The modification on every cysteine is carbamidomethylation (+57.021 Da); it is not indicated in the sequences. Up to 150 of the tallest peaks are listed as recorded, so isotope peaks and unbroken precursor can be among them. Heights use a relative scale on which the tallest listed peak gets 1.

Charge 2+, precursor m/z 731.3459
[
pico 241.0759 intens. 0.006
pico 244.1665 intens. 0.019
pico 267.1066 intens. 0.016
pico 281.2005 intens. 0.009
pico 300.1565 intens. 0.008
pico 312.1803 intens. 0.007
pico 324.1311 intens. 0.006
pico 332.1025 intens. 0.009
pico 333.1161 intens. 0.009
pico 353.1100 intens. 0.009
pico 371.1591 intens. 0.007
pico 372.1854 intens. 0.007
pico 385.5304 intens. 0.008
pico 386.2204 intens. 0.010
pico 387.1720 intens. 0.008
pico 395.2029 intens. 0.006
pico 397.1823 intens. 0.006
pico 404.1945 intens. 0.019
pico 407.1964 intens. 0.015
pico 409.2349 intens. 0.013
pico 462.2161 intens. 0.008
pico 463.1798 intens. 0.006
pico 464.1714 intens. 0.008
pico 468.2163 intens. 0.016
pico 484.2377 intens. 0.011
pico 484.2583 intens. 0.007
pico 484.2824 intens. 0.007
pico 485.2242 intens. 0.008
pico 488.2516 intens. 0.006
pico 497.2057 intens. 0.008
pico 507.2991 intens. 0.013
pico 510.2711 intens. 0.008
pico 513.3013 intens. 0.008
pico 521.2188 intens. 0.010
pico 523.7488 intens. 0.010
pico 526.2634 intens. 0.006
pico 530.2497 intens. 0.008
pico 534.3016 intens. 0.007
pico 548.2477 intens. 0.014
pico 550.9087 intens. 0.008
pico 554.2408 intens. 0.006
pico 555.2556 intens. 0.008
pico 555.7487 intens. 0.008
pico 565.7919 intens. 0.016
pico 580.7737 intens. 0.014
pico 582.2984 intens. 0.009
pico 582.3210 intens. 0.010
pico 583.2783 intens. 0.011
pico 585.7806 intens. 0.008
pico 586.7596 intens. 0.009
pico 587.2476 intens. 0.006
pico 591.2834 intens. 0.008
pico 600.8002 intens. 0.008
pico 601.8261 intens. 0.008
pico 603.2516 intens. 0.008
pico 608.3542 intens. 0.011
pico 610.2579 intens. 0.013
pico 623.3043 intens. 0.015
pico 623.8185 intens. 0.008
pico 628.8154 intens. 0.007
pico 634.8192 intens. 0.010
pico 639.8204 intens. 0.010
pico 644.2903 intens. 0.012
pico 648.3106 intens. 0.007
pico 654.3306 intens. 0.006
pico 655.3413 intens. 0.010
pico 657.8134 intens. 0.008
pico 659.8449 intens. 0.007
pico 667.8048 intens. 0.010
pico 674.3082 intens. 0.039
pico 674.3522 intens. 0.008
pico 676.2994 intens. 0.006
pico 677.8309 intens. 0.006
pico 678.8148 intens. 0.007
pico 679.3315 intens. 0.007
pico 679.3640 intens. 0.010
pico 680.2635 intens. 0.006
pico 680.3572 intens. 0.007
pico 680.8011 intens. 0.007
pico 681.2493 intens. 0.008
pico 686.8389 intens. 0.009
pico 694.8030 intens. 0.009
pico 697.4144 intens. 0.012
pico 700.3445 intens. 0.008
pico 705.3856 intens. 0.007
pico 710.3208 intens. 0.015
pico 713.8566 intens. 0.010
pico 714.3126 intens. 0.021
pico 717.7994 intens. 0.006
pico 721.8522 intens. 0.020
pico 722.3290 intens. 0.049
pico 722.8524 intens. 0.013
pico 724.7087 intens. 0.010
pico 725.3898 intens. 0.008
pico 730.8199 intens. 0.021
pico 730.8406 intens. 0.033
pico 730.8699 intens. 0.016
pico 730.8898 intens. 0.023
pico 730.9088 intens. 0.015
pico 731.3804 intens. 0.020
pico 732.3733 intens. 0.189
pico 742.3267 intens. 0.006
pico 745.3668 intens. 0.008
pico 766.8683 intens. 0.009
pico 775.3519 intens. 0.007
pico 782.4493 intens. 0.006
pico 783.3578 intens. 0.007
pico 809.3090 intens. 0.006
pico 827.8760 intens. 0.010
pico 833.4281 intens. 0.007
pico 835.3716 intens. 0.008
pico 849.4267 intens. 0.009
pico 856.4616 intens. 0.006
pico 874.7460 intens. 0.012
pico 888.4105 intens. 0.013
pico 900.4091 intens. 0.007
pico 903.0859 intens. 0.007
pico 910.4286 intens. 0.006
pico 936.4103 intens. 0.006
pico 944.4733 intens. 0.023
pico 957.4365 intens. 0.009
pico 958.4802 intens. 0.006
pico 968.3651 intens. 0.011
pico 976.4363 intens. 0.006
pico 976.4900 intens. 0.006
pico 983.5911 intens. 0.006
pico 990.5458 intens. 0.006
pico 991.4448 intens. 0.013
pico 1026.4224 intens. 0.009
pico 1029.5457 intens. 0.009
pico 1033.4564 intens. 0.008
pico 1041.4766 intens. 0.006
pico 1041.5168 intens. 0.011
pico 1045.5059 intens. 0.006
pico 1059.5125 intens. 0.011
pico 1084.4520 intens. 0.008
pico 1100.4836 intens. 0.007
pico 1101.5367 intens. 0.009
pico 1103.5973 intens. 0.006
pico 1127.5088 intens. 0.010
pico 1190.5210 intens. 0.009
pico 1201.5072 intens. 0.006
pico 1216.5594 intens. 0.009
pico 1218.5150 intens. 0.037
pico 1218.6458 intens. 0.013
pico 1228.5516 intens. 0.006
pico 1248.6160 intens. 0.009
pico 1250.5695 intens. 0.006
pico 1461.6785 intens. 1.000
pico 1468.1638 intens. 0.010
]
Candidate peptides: {"SEDSVRPWTCPK": "probable, 90%"}
Mods: only the fixed ones
Chemical formula: C62H96N18O21S
Precursor mass error: +3.7 ppm
Protein match: Signal-induced proliferation-associated 1-like protein 1 (Sipa1l1, Q8C0T5)
Residues whose order the peaks leave open: S1-E2, S4-V5, P7-W8, P11-K12
Annotation: 1461.6785 precursor | 722.3290 precursor-H2O²⁺ | 674.3082 b6 | 1218.5150 b10 | 944.4733 y7 | 244.1665 y2 | 404.1945 y3 | 565.7919 y9²⁺ | 623.3043 y10²⁺ | 957.4365 b8 | 1190.5210 a10 | 387.1720 y3-NH3 | 678.8148 y11-H2O²⁺

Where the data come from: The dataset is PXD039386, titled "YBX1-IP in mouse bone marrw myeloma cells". Organism: Mus musculus. The digesting enzyme was trypsin. Fragmentation: CID; instrument: Q Exactive HF.